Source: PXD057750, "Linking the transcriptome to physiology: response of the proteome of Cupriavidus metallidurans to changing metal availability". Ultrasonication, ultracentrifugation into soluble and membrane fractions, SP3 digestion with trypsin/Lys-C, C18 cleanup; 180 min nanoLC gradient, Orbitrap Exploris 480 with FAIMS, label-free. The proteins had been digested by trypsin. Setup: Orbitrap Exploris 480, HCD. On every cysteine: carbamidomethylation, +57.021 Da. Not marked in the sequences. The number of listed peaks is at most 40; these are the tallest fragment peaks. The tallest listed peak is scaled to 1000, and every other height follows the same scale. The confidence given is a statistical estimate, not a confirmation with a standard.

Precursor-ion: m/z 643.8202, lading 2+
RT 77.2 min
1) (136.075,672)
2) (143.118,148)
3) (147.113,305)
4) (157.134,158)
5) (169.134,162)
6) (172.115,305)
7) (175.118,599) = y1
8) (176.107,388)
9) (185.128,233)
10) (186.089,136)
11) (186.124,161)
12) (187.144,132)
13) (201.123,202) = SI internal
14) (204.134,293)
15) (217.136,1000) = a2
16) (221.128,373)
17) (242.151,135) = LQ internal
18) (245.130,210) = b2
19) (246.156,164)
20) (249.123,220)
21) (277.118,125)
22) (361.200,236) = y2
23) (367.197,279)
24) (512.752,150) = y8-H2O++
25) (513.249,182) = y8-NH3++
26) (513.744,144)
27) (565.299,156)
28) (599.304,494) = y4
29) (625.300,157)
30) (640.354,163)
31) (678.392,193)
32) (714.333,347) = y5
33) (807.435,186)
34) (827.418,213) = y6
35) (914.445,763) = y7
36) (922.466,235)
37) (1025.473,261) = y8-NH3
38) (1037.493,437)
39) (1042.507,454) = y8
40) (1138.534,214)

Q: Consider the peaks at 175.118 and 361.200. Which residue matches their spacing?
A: The match is tryptophan (W): gap 186.082, residue mass 186.079.

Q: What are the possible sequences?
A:
#1 MLQSIDTHWR [secure, 99%]

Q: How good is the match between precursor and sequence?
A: Error in ppm: +1.6 (calculated m/z 643.8191).

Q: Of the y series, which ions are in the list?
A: y1, y2, y4, y5, y6, y7 and y8.

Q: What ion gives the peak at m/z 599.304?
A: The peak at m/z 599.304 belongs to y4, i.e. the last 4 residues (THWR), charge 1+.

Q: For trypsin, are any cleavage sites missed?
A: Count: 0.